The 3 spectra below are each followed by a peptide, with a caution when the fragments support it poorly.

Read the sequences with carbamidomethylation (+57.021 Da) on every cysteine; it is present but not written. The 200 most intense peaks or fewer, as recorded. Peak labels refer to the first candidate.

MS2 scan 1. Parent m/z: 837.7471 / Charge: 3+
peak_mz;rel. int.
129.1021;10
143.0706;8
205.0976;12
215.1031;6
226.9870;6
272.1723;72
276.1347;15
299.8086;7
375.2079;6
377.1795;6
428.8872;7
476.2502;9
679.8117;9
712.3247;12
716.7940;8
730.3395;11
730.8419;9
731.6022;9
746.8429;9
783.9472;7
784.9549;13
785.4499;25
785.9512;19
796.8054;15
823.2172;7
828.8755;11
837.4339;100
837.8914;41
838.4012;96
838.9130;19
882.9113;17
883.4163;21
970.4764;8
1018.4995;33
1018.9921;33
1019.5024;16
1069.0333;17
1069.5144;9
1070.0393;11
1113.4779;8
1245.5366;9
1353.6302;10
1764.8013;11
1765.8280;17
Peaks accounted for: 272.1723 (y2), 1018.4995 (y17(2+)), 1069.0333 (y18(2+)), 205.0976 (b2), 276.1347 (b3), 375.2079 (b4), 476.2502 (b5), 1018.9921 (y17(2+) iso1), 1019.5024 (y17(2+) iso2)
Possible sequences:
* GFAVTPPELTKEDERYPGHDPR	60%

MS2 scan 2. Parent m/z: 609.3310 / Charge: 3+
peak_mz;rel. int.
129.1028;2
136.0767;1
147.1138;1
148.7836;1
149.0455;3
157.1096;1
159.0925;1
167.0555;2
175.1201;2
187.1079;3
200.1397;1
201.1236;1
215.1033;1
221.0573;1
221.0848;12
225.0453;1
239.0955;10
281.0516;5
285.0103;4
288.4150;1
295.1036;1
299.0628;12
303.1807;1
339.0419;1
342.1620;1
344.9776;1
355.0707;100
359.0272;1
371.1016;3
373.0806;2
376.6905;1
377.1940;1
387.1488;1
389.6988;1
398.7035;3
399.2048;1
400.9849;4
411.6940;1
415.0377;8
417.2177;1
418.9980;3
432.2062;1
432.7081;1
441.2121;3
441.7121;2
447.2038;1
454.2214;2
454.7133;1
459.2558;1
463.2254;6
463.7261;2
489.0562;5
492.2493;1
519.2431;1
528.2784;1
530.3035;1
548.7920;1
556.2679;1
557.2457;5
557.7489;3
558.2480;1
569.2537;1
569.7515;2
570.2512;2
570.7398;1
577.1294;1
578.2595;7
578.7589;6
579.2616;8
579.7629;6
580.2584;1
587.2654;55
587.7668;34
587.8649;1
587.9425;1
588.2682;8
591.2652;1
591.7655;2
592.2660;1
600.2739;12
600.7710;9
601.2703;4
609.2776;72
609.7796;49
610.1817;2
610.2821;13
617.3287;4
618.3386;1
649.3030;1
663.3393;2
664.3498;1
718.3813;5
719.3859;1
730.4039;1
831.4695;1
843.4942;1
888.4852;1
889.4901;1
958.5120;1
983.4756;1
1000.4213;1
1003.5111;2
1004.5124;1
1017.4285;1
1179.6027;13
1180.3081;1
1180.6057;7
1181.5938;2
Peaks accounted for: 147.1138 (y1), 459.2558 (y4), 617.3287 (y6), 730.4039 (y7), 843.4942 (y8), 200.1397 (b2), 983.4756 (b8), 492.2493 (b8(2+)), 548.7920 (b9(2+)), 129.1028 (y1-H2O), 159.0925 (W immonium)
Possible sequences:
* AKKPDQWEIIGTPQSK	60%

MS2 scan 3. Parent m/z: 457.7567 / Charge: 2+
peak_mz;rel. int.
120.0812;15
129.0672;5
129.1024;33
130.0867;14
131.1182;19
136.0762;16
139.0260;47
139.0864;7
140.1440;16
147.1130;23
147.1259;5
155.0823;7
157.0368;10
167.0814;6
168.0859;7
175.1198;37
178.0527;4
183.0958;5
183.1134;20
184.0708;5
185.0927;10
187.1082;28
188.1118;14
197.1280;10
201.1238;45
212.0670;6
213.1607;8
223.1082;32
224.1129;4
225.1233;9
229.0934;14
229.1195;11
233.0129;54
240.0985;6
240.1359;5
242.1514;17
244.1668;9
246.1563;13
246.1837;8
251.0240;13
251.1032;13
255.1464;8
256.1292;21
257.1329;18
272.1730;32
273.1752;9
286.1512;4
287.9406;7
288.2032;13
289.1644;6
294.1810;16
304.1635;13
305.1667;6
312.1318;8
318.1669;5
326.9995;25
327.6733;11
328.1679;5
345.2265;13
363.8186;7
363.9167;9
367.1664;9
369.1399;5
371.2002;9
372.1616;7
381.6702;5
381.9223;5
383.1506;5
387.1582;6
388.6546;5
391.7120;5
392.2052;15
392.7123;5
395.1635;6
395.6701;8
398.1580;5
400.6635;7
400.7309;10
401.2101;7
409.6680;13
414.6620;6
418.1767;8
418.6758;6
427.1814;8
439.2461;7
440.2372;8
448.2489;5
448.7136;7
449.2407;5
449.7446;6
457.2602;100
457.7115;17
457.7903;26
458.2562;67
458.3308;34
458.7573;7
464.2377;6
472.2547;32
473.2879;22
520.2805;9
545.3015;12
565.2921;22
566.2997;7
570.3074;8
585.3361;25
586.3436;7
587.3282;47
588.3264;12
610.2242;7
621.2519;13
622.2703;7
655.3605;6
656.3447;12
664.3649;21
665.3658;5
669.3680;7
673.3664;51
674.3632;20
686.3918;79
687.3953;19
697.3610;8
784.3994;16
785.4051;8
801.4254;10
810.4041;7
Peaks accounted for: 175.1198 (y1), 246.1563 (y2), 345.2265 (y3), 473.2879 (y4), 587.3282 (y5), 686.3918 (y6), 229.1195 (b2), 669.3680 (b6), 570.3074 (y5-NH3), 201.1238 (a2), 449.2407 (parent-NH3(2+)), 449.7446 (parent-NH3(2+) iso1), 588.3264 (y5 iso1), 687.3953 (y6 iso1)
Possible sequences:
* EVVNQVAR	90%
* LQQQELR	5%
More than one peptide fits the precursor and some of the fragments.

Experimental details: The protein sample was treated with trypsin for digestion. Instrument used: LTQ Orbitrap Elite. Fragmentation used: HCD.